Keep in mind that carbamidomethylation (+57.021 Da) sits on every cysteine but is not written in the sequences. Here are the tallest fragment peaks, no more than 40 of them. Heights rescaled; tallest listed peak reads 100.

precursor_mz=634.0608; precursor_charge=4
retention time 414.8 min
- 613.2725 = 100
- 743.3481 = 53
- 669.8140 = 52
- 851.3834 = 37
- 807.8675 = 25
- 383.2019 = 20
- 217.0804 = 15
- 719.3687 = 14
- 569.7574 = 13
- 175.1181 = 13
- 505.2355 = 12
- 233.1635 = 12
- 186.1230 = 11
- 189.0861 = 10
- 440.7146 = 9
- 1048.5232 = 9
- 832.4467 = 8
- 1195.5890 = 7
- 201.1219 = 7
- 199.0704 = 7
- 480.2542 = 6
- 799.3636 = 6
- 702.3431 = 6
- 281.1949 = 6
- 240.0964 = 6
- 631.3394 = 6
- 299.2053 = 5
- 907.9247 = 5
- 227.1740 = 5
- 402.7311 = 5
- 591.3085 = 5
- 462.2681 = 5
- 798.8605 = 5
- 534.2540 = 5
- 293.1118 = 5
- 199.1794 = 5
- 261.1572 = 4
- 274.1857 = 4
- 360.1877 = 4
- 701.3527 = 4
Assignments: [(175.12, "y1"), (186.12, "b2"), (189.09, "internal SE-CO"), (199.07, "internal SE-H2O"), (201.12, "internal LS"), (217.08, "internal SE"), (233.16, "internal FI-CO"), (261.16, "internal FI"), (281.19, "b3-H2O"), (293.11, "internal YE"), (299.21, "b3"), (360.19, "b6++"), (383.20, "y6++"), (440.71, "y7++"), (462.27, "b4"), (480.25, "y4"), (505.24, "y8++"), (534.25, "internal IYEQ"), (569.76, "y9++"), (591.31, "b5"), (613.27, "y10++"), (669.81, "y11++"), (701.35, "b6-H2O"), (702.34, "b6-NH3"), (719.37, "b6"), (743.35, "y12++"), (798.86, "y13-H2O++"), (799.36, "y13-H2O++ 13C"), (807.87, "y13++"), (832.45, "b7"), (851.38, "y14++"), (907.92, "y15++"), (1048.52, "b9"), (1195.59, "b10")]
Potential peptides:
1. GKIYEQLSEFISEEDREAFSR, probability 99%
PTMs: none; Chemical formula: C111H169N29O39; Calculated monoisotopic mass: 2532.2132 Da; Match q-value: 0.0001

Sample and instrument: The sample derives from Trichoplax sp. H2. The sample: material: whole animals. The peptides come from proteins digested with trypsin. Spectra were acquired by HCD fragmentation; the instrument was Q Exactive.